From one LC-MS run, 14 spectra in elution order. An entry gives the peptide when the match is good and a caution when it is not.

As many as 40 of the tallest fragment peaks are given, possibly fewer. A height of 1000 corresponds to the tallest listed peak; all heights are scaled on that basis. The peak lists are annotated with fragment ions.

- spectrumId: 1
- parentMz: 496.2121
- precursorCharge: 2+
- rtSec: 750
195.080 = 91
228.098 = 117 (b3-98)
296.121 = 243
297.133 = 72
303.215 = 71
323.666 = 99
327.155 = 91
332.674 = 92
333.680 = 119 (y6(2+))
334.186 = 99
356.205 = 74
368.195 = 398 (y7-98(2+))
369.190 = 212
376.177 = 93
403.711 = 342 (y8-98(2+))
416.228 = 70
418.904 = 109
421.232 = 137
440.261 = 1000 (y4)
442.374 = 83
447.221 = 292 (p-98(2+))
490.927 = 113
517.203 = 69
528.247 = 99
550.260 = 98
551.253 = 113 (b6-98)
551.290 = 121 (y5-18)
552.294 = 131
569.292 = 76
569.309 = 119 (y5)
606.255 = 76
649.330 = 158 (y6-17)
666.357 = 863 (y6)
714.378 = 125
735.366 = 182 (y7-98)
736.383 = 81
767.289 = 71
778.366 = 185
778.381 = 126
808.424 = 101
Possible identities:
1. SAS(+79.97)PEPAPR (very high)
Formula: C38H63N12O17P
Theoretical neutral mass: 990.4172 Da

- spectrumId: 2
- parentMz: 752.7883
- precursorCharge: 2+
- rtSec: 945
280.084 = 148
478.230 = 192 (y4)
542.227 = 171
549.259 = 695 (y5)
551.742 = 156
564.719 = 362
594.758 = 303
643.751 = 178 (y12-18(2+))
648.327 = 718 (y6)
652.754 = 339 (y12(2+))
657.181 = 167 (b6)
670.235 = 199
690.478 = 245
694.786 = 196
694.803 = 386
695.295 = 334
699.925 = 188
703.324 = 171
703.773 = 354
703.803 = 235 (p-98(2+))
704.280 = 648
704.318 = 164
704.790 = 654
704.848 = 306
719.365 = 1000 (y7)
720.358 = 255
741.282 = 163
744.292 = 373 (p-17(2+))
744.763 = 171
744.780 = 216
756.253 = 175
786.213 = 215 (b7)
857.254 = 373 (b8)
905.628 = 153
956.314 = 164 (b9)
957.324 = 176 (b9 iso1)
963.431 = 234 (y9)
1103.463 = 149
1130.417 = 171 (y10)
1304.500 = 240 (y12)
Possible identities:
1. AESSS(+79.97)DEAVADTSR (moderate)
2. AESS(+79.97)SDEAVADTSR (very low)
3. AES(+79.97)SSDEAVADTSR (very low)
The doubt is over which residue is modified.

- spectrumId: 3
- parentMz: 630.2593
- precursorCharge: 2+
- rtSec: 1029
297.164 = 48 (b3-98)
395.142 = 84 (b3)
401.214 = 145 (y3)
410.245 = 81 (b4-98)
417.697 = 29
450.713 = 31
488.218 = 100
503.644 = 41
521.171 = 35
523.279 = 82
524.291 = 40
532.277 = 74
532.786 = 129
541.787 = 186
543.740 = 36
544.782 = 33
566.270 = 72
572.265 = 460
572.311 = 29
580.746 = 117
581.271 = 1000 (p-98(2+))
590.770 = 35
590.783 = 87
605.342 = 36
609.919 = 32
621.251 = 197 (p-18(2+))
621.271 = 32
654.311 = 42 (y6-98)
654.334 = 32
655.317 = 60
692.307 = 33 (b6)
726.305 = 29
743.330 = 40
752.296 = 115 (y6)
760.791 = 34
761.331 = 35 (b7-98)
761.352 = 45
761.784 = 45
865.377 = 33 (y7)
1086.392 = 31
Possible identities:
1. ARS(+79.97)LPSS(+79.97)PER (high)
Formula: C45H80N16O22P2
Theoretical neutral mass: 1258.5108 Da

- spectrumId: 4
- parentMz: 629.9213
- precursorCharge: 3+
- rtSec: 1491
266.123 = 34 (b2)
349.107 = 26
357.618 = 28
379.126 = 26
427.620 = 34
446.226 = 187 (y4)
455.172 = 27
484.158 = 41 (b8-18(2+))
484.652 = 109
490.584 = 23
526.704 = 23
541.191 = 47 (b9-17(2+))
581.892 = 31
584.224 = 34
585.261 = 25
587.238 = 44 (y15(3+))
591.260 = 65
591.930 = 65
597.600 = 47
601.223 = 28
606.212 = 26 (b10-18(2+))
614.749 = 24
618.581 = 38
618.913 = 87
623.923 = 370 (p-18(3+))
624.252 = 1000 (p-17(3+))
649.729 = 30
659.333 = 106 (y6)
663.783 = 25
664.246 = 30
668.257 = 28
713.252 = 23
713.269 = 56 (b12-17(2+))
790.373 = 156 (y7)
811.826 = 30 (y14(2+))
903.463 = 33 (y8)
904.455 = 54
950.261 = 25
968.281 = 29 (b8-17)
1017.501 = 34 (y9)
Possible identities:
1. QHS(+79.97)GDHENLMNVPSDK (high)
Formula: C73H115N24O31PS
Theoretical neutral mass: 1886.7618 Da

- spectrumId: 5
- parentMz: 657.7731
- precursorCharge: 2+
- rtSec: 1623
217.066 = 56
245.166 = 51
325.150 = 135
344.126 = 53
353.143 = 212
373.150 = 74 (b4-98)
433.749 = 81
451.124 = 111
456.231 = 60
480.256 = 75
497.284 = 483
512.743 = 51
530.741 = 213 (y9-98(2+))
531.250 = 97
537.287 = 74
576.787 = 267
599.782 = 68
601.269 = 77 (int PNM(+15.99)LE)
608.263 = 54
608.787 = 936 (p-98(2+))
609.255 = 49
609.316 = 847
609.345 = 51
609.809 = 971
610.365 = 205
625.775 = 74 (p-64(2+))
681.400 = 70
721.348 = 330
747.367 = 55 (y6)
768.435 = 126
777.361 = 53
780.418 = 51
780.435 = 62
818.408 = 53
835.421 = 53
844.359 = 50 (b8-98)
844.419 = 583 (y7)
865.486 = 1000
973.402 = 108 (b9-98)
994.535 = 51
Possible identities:
1. GVS(+79.97)M(+15.99)PNM(+15.99)LEPK (very high)
Formula: C51H88N13O21PS2
Theoretical neutral mass: 1313.5397 Da

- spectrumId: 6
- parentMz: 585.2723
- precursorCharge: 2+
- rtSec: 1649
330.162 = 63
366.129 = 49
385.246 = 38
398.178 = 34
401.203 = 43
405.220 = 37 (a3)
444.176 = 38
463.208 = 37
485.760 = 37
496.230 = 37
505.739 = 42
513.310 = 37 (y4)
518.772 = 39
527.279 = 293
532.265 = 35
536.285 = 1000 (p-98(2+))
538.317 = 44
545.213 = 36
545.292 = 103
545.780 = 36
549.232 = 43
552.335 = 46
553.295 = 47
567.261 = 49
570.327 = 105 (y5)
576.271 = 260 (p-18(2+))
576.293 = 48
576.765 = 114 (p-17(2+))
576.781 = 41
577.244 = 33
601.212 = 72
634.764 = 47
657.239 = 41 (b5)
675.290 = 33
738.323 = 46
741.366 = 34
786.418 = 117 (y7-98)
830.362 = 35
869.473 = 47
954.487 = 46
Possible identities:
1. ERFS(+79.97)GPQLR (high)
Formula: C47H77N16O17P
Theoretical neutral mass: 1168.5390 Da

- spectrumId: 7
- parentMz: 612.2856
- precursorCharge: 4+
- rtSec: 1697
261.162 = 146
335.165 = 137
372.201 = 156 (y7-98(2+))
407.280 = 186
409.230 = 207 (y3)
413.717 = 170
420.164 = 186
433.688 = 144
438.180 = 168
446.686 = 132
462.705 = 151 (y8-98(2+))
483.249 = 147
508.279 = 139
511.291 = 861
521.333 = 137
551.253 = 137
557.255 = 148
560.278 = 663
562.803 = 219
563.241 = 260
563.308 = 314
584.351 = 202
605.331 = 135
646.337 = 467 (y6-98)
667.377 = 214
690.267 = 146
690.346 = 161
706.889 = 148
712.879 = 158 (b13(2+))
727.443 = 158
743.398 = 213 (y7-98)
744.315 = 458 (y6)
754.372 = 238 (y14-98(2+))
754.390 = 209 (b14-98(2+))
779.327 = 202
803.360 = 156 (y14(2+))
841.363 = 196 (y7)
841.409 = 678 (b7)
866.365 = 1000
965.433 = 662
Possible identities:
1. KYPDSHLPTLGSKT(+79.97)PPAS(+79.97)PHR (high)
Formula: C102H162N30O36P2
Theoretical neutral mass: 2445.1243 Da

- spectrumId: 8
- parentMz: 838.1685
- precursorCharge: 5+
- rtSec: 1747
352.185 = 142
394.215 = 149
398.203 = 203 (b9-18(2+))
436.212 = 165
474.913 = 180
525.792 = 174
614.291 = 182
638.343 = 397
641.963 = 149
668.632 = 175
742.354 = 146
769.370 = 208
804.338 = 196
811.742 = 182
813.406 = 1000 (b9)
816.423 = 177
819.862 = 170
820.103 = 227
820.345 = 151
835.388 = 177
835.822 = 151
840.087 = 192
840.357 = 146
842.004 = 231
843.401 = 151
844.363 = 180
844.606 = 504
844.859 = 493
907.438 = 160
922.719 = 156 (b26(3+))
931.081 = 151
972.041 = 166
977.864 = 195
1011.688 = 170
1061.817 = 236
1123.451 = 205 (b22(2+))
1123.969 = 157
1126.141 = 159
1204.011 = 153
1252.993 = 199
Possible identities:
1. GSGEKPVSAPGDDTESLHS(+79.97)QGEEEFDM(+15.99)PQPPHGHVLHR (very low)
2. GSGEKPVSAPGDDTES(+79.97)LHSQGEEEFDM(+15.99)PQPPHGHVLHR (very low)
3. GSGEKPVSAPGDDT(+79.97)ESLHSQGEEEFDM(+15.99)PQPPHGHVLHR (very low)
The doubt is over which residue is modified.

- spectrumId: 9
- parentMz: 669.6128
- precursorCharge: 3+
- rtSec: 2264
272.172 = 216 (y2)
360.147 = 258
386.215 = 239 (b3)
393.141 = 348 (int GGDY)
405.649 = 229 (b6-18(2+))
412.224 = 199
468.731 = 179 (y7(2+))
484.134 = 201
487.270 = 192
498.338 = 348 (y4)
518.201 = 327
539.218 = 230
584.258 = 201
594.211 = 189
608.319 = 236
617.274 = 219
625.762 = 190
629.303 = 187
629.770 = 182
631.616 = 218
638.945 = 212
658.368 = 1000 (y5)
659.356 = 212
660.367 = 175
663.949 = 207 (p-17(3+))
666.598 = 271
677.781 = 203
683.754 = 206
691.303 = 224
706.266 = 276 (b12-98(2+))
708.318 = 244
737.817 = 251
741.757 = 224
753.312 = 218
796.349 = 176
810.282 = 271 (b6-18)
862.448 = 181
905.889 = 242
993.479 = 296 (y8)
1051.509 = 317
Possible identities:
1. RTQTC(+57.02)T(+79.97)EGGDYC(+57.02)LIPR (low)
2. RTQT(+79.97)C(+57.02)TEGGDYC(+57.02)LIPR (very low)
3. RT(+79.97)QTC(+57.02)TEGGDYC(+57.02)LIPR (very low)
The doubt is over which residue is modified.

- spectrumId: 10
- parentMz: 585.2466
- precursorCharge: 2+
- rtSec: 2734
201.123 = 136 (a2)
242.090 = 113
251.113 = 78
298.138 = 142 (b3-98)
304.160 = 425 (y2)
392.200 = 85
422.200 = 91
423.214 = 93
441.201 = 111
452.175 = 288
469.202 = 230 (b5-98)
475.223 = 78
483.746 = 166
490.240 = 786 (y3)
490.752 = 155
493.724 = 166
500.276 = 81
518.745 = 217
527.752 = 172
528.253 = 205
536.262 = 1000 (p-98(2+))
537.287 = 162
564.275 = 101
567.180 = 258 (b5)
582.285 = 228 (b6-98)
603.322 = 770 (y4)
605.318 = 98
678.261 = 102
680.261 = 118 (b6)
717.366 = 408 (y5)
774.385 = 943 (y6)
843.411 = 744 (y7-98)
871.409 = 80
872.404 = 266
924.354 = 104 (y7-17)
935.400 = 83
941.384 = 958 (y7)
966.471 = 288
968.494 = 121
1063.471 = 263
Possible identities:
1. DLS(+79.97)GNLWER (very high)
Formula: C47H73N14O19P
Theoretical neutral mass: 1168.4914 Da

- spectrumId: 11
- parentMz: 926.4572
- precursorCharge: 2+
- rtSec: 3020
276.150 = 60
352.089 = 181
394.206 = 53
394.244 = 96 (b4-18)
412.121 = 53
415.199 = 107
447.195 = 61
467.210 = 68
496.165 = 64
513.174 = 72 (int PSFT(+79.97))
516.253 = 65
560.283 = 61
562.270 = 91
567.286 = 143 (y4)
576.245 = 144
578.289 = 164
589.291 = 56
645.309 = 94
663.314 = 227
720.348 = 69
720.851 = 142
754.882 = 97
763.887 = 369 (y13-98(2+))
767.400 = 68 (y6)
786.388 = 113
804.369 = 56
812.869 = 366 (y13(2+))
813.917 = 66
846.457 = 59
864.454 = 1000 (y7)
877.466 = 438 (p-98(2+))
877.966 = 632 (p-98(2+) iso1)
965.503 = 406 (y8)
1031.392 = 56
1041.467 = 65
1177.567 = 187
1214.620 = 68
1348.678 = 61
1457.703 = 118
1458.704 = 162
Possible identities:
1. KVPSFT(+79.97)FTPTVTYQR (low)
2. KVPS(+79.97)FTFTPTVTYQR (low)
The doubt is over which residue is modified.

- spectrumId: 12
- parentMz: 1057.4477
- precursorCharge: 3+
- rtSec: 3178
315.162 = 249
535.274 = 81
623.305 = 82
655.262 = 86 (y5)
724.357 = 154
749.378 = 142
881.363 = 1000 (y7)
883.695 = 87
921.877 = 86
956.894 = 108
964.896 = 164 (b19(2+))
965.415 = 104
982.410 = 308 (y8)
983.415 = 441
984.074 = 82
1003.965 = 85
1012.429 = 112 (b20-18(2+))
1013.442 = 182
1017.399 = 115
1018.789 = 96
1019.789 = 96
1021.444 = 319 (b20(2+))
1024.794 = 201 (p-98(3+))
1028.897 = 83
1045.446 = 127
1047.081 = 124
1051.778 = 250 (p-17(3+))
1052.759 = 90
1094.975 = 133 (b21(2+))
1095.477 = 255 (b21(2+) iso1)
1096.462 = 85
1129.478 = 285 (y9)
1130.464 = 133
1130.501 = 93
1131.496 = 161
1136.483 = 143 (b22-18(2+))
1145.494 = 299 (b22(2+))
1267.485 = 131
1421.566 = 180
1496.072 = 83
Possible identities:
1. S(+79.97)PVSFSPTDHSLSTSSGSSIFTPEYDDSR (very low)
2. SPVSFS(+79.97)PTDHSLSTSSGSSIFTPEYDDSR (very low)
The doubt is over which residue is modified.

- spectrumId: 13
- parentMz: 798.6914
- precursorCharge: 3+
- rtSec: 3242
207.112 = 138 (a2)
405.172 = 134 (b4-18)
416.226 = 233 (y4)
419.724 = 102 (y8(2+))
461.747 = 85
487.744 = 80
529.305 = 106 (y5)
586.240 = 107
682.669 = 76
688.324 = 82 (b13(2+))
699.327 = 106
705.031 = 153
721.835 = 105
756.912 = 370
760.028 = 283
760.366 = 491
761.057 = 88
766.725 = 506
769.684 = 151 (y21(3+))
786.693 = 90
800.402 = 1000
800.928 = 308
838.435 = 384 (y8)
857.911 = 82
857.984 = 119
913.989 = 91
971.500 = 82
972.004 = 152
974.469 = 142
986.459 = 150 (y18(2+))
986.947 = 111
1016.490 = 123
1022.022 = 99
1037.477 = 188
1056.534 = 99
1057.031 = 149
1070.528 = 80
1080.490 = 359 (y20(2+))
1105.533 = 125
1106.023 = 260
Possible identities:
1. SFSTGSDLGHWVTT(+79.97)PPDIPGSR (low)
2. SFSTGSDLGHWVT(+79.97)TPPDIPGSR (very low)
The doubt is over which residue is modified.

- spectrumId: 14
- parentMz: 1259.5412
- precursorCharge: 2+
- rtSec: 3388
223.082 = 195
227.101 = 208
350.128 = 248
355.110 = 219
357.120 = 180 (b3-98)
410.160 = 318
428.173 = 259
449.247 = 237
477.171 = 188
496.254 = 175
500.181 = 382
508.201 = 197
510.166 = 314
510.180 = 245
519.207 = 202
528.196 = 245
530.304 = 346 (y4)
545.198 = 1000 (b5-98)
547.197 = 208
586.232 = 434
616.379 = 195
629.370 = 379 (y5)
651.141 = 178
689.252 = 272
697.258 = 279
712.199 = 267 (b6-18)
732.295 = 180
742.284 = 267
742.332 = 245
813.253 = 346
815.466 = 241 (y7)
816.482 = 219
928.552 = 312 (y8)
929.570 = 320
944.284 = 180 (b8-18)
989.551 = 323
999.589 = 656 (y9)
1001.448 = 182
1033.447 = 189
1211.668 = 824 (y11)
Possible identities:
1. (+42.01)-MNS(+79.97)STSTMSEEPDALSVVNQLR (very low)
2. (+42.01)-MNSS(+79.97)TSTMSEEPDALSVVNQLR (very low)
3. (+42.01)-MNSST(+79.97)STMSEEPDALSVVNQLR (very low)
4. (+42.01)-MNSSTS(+79.97)TMSEEPDALSVVNQLR (very low)
The doubt is over which residue is modified.

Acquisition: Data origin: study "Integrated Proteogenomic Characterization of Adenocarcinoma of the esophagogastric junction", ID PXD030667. The origin of the sample is Homo sapiens. Proteins were digested with trypsin. Instrument | autoflex.